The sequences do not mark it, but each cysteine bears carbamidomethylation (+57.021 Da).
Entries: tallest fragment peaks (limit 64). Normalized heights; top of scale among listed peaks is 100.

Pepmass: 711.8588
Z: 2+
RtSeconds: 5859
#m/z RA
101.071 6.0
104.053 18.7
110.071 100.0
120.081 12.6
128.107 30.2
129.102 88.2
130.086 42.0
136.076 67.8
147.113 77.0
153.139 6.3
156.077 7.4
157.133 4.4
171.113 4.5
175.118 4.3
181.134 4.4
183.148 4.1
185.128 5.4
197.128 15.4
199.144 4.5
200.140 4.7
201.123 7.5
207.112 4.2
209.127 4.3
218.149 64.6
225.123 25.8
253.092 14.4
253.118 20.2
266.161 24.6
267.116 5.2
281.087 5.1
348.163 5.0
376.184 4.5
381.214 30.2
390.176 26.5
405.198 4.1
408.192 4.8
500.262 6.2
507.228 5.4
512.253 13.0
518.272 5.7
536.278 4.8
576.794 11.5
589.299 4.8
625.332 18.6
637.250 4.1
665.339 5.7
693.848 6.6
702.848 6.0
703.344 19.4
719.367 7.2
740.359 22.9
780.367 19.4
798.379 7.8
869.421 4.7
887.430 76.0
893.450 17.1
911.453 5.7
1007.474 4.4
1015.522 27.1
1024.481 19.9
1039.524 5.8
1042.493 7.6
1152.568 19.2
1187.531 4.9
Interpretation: [+42.0106]-LDHKFDLMYAK
Confidence in the match: moderate, 75%
Not ruled out: something unlisted [very weak, 25%]
Measured neutral mass: 1421.703 Da
Interpreted peaks: immonium H (110.071), y1-H2O (129.102), y1 (147.113), y7 (887.430), immonium Y (136.076), y2 (218.149), y1-NH3 (130.086), a1 (128.107), y3 (381.214), y8 (1015.522), b3-H2O (390.176), HK internal (266.161), y6 (740.359), b2-H2O (253.118), b8-H2O (1024.481), b6-H2O (780.367), parent-NH3^2+ (703.344), y9 (1152.568), immonium M (104.053), y5 (625.332), b7-H2O (893.450), DH internal (253.092), y4 (512.253), immonium F (120.081), y9^2+ (576.794), b6 (798.379), b8 (1042.493), y2-NH3 (201.123), parent-H2O^2+ (702.848), b7 (911.453), b4-H2O (518.272), b5-H2O (665.339), b9-H2O (1187.531), b3 (408.192), b4 (536.278), y7-H2O (869.421), y2-H2O (200.140), FDL internal (376.184)

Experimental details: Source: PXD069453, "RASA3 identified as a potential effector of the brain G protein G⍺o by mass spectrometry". The sample derives from Mus musculus. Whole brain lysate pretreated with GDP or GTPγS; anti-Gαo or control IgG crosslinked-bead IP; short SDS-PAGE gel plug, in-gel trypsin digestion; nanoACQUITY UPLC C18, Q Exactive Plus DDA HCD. Recorded for this sample: material: whole brain lysate immunoprecipitate; treatment: control IgG IP; extract: gel plug in-gel tryptic digest. Proteolysis: trypsin. Instrument of acquisition: Q Exactive Plus.